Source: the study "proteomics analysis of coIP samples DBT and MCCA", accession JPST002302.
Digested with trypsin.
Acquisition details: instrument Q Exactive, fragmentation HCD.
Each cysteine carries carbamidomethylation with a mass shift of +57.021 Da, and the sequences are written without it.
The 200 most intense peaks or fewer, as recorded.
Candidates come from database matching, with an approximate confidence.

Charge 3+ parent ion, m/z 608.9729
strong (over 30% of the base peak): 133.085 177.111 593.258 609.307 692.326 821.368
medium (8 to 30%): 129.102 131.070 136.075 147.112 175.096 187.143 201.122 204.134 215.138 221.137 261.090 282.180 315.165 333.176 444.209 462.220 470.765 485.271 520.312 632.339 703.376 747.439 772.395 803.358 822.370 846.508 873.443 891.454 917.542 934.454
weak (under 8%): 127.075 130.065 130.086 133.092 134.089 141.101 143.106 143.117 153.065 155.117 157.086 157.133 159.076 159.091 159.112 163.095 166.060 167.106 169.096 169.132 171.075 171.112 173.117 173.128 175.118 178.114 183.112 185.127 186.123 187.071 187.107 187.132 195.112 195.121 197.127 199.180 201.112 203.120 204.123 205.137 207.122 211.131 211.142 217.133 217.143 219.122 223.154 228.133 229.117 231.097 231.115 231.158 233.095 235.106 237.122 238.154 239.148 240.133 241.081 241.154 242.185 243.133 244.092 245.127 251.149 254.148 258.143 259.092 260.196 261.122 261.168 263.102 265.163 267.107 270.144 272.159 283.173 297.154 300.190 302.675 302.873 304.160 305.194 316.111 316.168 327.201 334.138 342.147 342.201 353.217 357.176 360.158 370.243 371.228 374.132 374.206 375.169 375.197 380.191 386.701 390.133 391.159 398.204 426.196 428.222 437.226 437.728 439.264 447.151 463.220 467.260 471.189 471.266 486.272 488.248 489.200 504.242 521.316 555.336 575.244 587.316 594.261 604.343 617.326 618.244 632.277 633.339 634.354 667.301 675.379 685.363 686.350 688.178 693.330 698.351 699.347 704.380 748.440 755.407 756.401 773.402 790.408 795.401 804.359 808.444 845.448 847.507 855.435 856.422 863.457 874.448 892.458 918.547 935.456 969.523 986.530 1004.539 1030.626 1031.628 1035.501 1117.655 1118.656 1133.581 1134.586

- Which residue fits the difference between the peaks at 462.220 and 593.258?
  The distance between the peaks is 131.038, which fits the residue mass of methionine (M), 131.040.

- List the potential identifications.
  KLQDFASTIEVMEEGK (prob. 0.99)

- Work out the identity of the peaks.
  147.112: y1+, 204.134: y2+, 333.176: y3+, 462.220: y4+, 593.258: y5+, 692.326: y6+, 821.368: y7+, 934.454: y8+, 1035.501: y9+, 242.185: b2+, 370.243: b3+, 485.271: b4+, 632.339: b5+, 703.376: b6+, 790.408: b7+, 891.454: b8+, 1004.539: b9+, 1133.581: b10+, 129.102: y1-H2O+, 130.086: y1-NH3+, 186.123: y2-H2O+, 187.107: y2-NH3+, 315.165: y3-H2O+, 444.209: y4-H2O+, 575.244: y5-H2O+, 803.358: y7-H2O+, 353.217: b3-NH3+, 177.111: b3-NH3++, 467.260: b4-H2O+, 685.363: b6-H2O+, 686.350: b6-NH3+, 772.395: b7-H2O+, 386.701: b7-H2O++, 873.443: b8-H2O+, 437.226: b8-H2O++, 986.530: b9-H2O+, 604.343: a5+, 675.379: a6+, 863.457: a8+, 159.076: int. AS, 187.071: int. EG, 187.143: int. TI-CO, 197.127: int. TI-H2O, 201.122: int. EV-CO, 203.120: int. VM-CO, 215.138: int. TI, 229.117: int. EV, 231.097: int. EE-CO, 231.115: int. VM, 233.095: int. ME-CO, 235.106: int. DF-CO, 241.081: int. EE-H2O, 243.133: int. IE, 244.092: int. QD, 259.092: int. EE, 261.090: int. ME, 263.102: int. DF, 316.111: int. EEG, 334.138: int. DFA, 342.147: int. EVM-H2O, 342.201: int. IEV, 357.176: int. LQD, 360.158: int. EVM, 390.133: int. MEE, 391.159: int. QDF, 447.151: int. MEEG, 489.200: int. EVME, 504.242: int. LQDF, 205.137: y2+ isotope, 316.168: y3-H2O+ isotope, 437.728: b8-H2O++ isotope, 463.220: y4+ isotope, 486.272: b4+ isotope, 594.261: y5+ isotope, 633.339: b5+ isotope, 693.330: y6+ isotope, 704.380: b6+ isotope, 773.402: b7-H2O+ isotope, 804.359: y7-H2O+ isotope, 822.370: y7+ isotope, 874.448: b8-H2O+ isotope, 892.458: b8+ isotope, 935.456: y8+ isotope, 1134.586: b10+ isotope
Further peaks fit a co-eluting peptide: VSLAVLNPYIK [z=2] - 260.196: y2+, 300.190: b3+, 371.228: b4+, 520.312: y4+, 634.354: y5+, 747.439: y6+, 846.508: y7+, 917.542: y8+, 1030.626: y9+, 1117.655: y10+